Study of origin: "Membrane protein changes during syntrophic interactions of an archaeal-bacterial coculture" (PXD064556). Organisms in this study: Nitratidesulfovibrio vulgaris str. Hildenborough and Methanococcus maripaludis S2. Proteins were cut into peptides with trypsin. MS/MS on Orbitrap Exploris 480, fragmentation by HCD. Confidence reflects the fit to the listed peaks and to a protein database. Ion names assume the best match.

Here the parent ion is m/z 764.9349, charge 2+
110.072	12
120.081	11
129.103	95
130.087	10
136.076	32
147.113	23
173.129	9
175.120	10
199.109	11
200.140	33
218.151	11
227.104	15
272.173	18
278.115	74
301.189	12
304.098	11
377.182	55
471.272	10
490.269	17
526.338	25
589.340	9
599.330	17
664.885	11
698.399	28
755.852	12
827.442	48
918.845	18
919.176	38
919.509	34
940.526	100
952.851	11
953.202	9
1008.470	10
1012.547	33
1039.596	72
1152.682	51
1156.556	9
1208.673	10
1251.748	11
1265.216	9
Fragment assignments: 175.12 -> y1 +R; 272.17 -> y2 +P; 471.27 -> y4 +AQ; 599.33 -> y5 +Q; 698.40 -> y6 +V; 827.44 -> y7 +E; 940.53 -> y8 +L; 1039.60 -> y9 +V; 1152.68 -> y10 +L; 1251.75 -> y11 +V; 278.12 -> b2 +YN; 377.18 -> b3 +V; 490.27 -> b4 +L; 589.34 -> b5 +V; 136.08 -> immonium Y
Likeliest peptide: YNVLVLEVQAQPR
Posterior probability: 0.99
Alternatives: -
Theoretical neutral mass: 1527.8409 Da; Error: +9.4 ppm; Intensity explained: 53%; Bond coverage: 10 of 12; Protein: Rhodanese-like domain protein (DVU_1368, Q72CB5); Position in protein: 97-109; Species: Nitratidesulfovibrio vulgaris; Order not shown by the fragments: Y1-N2, A10-Q11